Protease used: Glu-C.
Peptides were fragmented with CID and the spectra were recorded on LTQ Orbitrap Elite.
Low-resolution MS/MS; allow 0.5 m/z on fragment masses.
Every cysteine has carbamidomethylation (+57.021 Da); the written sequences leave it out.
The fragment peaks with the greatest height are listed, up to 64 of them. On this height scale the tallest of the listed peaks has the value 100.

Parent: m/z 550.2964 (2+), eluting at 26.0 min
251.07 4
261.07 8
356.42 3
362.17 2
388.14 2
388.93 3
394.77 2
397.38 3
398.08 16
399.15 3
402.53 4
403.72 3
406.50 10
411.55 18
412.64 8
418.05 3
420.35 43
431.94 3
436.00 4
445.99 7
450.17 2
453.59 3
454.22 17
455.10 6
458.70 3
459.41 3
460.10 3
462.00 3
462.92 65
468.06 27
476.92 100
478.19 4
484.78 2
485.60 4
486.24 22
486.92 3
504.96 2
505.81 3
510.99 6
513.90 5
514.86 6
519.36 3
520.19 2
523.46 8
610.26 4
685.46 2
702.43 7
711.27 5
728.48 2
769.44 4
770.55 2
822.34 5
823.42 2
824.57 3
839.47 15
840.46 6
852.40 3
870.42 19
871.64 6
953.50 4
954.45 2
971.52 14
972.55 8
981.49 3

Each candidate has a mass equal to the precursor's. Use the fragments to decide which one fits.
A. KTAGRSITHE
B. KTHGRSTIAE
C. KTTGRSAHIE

Which one? C, KTTGRSAHIE.

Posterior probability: 0.99
Fragment annotation:
- 261.07: y2
- 398.08: y3
- 769.44: y7
- 870.42: y8
- 971.52: y9
- 486.24: y9^2+
- 388.14: b4
- 702.43: b7
- 839.47: b8
- 420.35: b8^2+
- 476.92: b9^2+
- 852.40: y8-H2O
- 953.50: y9-H2O
- 685.46: b7-NH3
- 822.34: b8-NH3
- 399.15: y3 isotope
- 770.55: y7 isotope
- 823.42: b8-NH3 isotope
- 840.46: b8 isotope
- 972.55: y9 isotope